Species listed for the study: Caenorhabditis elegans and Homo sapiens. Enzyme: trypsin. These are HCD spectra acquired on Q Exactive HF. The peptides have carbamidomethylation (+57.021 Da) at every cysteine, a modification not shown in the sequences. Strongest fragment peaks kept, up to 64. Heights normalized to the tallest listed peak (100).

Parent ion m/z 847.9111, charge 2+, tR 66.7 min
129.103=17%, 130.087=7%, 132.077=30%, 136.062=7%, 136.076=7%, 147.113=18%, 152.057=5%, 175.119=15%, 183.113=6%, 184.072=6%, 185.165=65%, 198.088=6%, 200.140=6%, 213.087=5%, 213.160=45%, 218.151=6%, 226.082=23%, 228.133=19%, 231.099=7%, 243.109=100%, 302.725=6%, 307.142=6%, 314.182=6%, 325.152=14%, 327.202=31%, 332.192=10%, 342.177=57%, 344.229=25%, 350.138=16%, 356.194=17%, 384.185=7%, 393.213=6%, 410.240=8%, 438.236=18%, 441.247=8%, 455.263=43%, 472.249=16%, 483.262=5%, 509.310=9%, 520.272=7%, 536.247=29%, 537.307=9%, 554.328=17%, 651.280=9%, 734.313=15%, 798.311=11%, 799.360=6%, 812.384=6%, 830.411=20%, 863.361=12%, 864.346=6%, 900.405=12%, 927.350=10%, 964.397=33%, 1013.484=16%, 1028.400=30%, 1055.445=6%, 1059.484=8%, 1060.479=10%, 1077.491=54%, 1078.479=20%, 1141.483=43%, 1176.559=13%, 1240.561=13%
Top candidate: VINQVLTEM[Oxidation]DGM[Oxidation]NAK (firm)
Modifications: oxidation on M9 and oxidation on M12; Matched intensity: 59%; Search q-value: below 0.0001; Order taken from the database: V1-I2, G11-M12
Identified fragments:
129.103=17% <y1-H2O>, 130.087=7% <y1-NH3>, 132.077=30% <?>, 136.062=7% <?>, 136.076=7% <?>, 147.113=18% <y1>, 152.057=5% <?>, 175.119=15% <?>, 183.113=6% <?>, 184.072=6% <?>, 185.165=65% <a2>, 198.088=6% <?>, 200.140=6% <y2-H2O>, 213.087=5% <?>, 213.160=45% <b2>, 218.151=6% <y2>, 226.082=23% <?>, 228.133=19% <?>, 231.099=7% <?>, 243.109=100% <?>, 302.725=6% <?>, 307.142=6% <?>, 314.182=6% <y3-H2O>, 325.152=14% <?>, 327.202=31% <b3>, 332.192=10% <y3>, 342.177=57% <int. NQV>, 344.229=25% <?>, 350.138=16% <?>, 356.194=17% <int. INQ>, 384.185=7% <?>, 393.213=6% <?>, 410.240=8% <?>, 438.236=18% <b4-NH3>, 441.247=8% <?>, 455.263=43% <b4>, 472.249=16% <y5-CH4SO>, 483.262=5% <?>, 509.310=9% <?>, 520.272=7% <?>, 536.247=29% <y5>, 537.307=9% <b5-NH3>, 554.328=17% <b5>, 651.280=9% <y6>, 734.313=15% <y7-CH4SO>, 798.311=11% <y7>, 799.360=6% <?>, 812.384=6% <?>, 830.411=20% <?>, 863.361=12% <y8-CH4SO>, 864.346=6% <?>, 900.405=12% <?>, 927.350=10% <y8>, 964.397=33% <y9-CH4SO>, 1013.484=16% <?>, 1028.400=30% <y9>, 1055.445=6% <?>, 1059.484=8% <?>, 1060.479=10% <?>, 1077.491=54% <y10-CH4SO>, 1078.479=20% <?>, 1141.483=43% <y10>, 1176.559=13% <y11-CH4SO>, 1240.561=13% <y11>